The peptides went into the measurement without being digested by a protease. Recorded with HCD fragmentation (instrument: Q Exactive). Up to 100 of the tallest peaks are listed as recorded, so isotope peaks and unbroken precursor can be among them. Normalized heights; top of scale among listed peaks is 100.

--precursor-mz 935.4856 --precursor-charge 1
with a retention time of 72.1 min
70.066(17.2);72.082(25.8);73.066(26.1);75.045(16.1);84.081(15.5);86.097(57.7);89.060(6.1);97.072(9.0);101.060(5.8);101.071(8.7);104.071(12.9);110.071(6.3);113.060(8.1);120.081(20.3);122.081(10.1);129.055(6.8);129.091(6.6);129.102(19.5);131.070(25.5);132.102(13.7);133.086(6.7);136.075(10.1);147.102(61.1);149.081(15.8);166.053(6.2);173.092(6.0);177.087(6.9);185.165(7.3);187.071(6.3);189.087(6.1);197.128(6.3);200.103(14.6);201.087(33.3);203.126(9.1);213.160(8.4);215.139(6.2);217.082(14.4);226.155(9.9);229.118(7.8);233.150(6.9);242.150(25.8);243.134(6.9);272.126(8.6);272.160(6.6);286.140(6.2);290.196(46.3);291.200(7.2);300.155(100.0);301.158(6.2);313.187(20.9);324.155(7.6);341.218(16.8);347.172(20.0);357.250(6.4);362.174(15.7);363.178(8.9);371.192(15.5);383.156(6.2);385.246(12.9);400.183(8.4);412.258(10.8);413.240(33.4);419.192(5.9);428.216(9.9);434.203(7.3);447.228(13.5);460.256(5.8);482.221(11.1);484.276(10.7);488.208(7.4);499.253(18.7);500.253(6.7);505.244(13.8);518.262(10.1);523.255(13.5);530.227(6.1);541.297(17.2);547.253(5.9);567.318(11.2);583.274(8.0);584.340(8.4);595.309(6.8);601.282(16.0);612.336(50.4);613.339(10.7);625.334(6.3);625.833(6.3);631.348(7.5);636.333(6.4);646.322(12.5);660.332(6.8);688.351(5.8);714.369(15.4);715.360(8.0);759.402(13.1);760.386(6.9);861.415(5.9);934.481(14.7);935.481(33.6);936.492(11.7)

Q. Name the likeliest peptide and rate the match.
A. AEVIQAFSA, firm

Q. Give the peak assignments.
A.
72.082 → imm V
86.097 → imm L/I
101.071 → imm Q
120.081 → imm F
173.092 → a2
177.087 → y2
201.087 → b2
272.160 → a3
300.155 → b3
301.158 → b3 iso1
313.187 → int(IQA)
324.155 → y3
341.218 → int(VIQ)
347.172 → int(QAF)
385.246 → a4
412.258 → int(VIQA)
413.240 → b4
434.203 → int(QAFS)
460.256 → int(IQAF)
505.244 → y5-H2O
523.255 → y5
541.297 → b5
584.340 → a6
595.309 → b6-NH3
612.336 → b6
613.339 → b6 iso1
636.333 → y6
759.402 → b7
935.481 → precursor
936.492 → precursor iso1

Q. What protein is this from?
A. Protein C10 (C12orf57, Q99622), residues 21 to 29.

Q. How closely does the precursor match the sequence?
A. The error is +2.5 ppm, given a calculated m/z of 935.4833.

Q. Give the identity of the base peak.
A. The peak at m/z 300.155 is the ion b3, which here means the first 3 residues (AEV), charge 1+.

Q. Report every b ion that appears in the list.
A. b2, b3, b4, b5, b6 and b7.